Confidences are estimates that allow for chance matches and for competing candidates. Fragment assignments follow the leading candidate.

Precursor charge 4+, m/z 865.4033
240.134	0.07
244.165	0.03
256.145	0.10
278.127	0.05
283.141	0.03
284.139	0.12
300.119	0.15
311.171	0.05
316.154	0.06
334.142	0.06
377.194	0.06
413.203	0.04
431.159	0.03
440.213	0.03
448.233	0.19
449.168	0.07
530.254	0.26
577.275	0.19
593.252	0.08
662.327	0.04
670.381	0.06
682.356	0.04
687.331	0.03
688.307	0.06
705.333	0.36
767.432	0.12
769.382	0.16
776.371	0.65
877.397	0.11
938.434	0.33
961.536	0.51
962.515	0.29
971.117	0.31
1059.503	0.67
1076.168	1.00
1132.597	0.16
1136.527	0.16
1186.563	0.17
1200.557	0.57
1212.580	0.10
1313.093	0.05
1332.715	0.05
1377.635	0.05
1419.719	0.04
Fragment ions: 278.13 = y2; 377.19 = y3; 448.23 = y4; 577.28 = y5; 705.33 = y6; 776.37 = y7; 1059.50 = y9; 530.25 = y9^2+; 971.12 = y24^3+; 1076.17 = y27^3+; 334.14 = b3; 449.17 = b4; 1136.53 = b19^2+; 1200.56 = b20^2+; 1377.64 = b23^2+; 688.31 = y6-NH3; 431.16 = b4-H2O; 256.15 = int. PW-CO; 284.14 = int. PW
Proposed sequence: TMTDVVGNPEEERRAEFYFQPWAQEAVCR
Conf.: very likely
PTMs: none
Formula: C151H224N42O48S2
Mass error: +0.6 ppm
Intensity explained: 64%
Cleavages seen: 12 of 28
Taxon: Mus musculus
Neutral mass: 3457.584 Da

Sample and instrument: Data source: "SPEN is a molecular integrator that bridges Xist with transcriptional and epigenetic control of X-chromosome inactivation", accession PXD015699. Species of origin: Mus musculus. The sample: material: nuclear extract; extract: GFP-trap immunoprecipitate. Peptides were produced with trypsin as the protease. For these measurements the instrument was Q Exactive HF-X and fragmentation was done by HCD.